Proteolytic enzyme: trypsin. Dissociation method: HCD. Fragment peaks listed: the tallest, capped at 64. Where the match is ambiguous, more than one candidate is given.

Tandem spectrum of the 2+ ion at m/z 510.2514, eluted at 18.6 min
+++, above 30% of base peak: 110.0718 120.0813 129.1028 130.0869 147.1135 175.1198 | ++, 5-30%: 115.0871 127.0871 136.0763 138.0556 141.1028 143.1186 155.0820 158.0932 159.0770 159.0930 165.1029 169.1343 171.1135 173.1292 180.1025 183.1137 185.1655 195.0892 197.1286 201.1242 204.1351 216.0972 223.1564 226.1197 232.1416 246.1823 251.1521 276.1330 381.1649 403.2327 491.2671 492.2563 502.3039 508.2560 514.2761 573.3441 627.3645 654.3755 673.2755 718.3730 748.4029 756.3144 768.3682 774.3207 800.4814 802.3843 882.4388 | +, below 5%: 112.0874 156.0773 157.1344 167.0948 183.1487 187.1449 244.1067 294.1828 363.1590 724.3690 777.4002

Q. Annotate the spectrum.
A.
ion	m/z
Imm-H	110.0718
y1-H2O	129.1028
y1-NH3	130.0869
Imm-Y	136.0763
y1	147.1135
Imm-W	159.0930
a2	167.0948
b2	195.0892
y2	246.1823
b3-H2O	363.1590
b3	381.1649
b5	673.2755
b6-H2O	756.3144
b6	774.3207
y7	882.4388

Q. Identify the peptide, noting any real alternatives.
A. HGWEYTVK
Probability correct: 0.99
Alternatives: none

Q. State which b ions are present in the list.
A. b2, b3, b5 and b6.

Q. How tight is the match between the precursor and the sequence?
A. The calculated m/z is 510.2509, so the error is +1.0 ppm.